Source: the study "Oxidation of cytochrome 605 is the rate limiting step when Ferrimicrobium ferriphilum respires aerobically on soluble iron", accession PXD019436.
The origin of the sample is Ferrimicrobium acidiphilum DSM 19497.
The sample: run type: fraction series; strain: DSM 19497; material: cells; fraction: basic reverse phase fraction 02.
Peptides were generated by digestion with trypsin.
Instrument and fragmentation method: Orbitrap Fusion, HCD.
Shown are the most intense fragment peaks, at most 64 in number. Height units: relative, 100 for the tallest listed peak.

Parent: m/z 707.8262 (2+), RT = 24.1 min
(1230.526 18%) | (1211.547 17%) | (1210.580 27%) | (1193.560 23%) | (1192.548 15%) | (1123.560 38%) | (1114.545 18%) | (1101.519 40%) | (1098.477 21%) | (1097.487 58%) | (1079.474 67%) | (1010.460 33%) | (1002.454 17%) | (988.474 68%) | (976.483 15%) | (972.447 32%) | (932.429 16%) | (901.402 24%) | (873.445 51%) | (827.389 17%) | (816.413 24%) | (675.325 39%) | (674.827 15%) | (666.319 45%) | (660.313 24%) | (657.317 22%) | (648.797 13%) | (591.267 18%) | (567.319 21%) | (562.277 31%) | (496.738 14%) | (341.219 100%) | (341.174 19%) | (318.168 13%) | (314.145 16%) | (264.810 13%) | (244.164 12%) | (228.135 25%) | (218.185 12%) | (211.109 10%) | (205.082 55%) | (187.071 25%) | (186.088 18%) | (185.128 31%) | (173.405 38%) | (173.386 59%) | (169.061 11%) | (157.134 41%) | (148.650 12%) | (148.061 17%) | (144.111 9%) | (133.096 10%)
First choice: ALEEAASHNSSIGE
Confidence: near certain, 99%
Bonds covered: 7 of 13
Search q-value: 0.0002
Observed mass: 1413.638 Da
Specificity: one end was not made by the enzyme
Residues the ladder does not order: A1-L2, A6-S10
What each peak is:
* 148.061 = y1
* 157.134 = a2
* 185.128 = b2
* 187.071 = y2-H2O
* 205.082 = y2
* 318.168 = y3
* 901.402 = y9
* 972.447 = y10
* 1010.460 = b10
* 1079.474 = b11-H2O
* 1097.487 = b11
* 1192.548 = b12-H2O
* 1193.560 = b12-NH3
* 1210.580 = b12
* 1230.526 = y12